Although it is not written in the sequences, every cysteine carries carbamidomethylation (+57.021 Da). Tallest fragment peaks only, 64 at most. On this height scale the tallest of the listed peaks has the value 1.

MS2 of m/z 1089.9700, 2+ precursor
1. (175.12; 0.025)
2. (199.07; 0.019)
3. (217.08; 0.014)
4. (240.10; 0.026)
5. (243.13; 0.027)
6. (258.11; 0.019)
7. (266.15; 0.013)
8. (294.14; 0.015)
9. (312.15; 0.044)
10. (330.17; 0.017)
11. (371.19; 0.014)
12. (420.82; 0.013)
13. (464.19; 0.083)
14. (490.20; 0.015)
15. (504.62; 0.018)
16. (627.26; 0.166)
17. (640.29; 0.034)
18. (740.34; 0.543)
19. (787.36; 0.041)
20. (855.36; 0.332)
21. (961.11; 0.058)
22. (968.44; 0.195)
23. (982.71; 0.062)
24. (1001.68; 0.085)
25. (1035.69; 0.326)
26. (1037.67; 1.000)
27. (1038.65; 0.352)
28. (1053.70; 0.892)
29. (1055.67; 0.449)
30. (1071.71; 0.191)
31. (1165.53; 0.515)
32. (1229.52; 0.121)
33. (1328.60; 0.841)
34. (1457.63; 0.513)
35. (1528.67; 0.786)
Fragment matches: y1 +R (175.12), y3 +CE (464.19), y4 +Y (627.26), y5 +L (740.34), y6 +D (855.36), y7 +L (968.44), y9 +NM[+15.9949] (1229.52), b2 +ES (217.08), b3 +L (330.17), b7 (787.36), y9-CH4SO (1165.53), y10-CH4SO (1328.60), y12-CH4SO (1528.67), b2-H2O (199.07), b3-H2O (312.15), b6-H2O (640.29), NM[+15.9949]LD internal (490.20)
Shortlist:
- ESLEQAEYNM[+15.9949]LDLYCER 99%
Modifications: oxidation on M10
Chemical formula: C91H139N23O35S2
Theoretical neutral mass: 2177.9245 Da
Mass error: +0.4 ppm
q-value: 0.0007
Species: Chlamydomonas reinhardtii
Order not shown by the fragments: E1-S2, E4-E7, N9-M10, C15-E16

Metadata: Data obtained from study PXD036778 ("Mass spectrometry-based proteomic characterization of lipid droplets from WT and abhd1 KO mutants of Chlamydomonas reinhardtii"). The analysed material came from Chlamydomonas reinhardtii. Recorded for this sample: material: isolated lipid droplets; treatment: nitrogen starvation; genotype: abhd1-1 knockout. Enzymatic digestion was performed using trypsin. Spectra from Q Exactive HF.